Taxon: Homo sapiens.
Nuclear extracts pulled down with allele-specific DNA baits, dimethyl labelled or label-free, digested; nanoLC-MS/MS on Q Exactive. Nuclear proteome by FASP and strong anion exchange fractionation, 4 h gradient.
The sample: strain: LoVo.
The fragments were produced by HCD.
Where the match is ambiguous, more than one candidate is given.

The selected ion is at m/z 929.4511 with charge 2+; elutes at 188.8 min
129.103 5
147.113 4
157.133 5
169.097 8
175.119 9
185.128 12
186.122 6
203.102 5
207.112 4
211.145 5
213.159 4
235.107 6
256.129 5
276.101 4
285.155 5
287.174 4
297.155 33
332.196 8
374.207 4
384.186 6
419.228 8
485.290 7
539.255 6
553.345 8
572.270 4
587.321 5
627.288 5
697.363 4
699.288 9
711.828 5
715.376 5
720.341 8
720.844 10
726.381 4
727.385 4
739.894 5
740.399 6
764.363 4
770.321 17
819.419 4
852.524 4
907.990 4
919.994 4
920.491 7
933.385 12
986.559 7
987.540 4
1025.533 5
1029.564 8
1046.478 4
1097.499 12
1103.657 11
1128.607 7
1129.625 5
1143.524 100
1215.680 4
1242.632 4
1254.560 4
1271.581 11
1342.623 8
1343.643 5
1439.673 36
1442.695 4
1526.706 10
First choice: IAFSPAQPLYAC(cam)GSYGR
Reliability: 0.99
Mods: carbamidomethylation on C12; Formula: C84H124N22O24S; Theoretical neutral mass: 1856.8880 Da; Mass error: -0.2 ppm; Bonds covered: 12 of 16; Protein's organism: Homo sapiens; Residues whose order the peaks leave open: I1-A2, G13-G16
Annotated peaks:
- a_2+, 157.133
- internal PA, 169.097
- y_1+, 175.119
- b_2+, 185.128
- internal FS-CO, 207.112
- internal PL, 211.145
- internal FS, 235.107
- internal SPA, 256.129
- internal PAQ, 297.155
- b_3+, 332.196
- internal PLY, 374.207
- internal SPAQ, 384.186
- b_4+, 419.228
- y_5+, 539.255
- y_10++, 572.270
- b_6+, 587.321
- y_11-H2O++, 627.288
- b_7-H2O+, 697.363
- y_6+, 699.288
- y_13-NH3++, 711.828
- b_7+, 715.376
- y_13++, 720.341
- y_13++ 13C, 720.844
- y_7+, 770.321
- y_8+, 933.385
- y_9+, 1046.478
- y_10+, 1143.524
- y_11-NH3+, 1254.560
- y_11+, 1271.581
- y_12+, 1342.623
- y_13+, 1439.673
- y_14+, 1526.706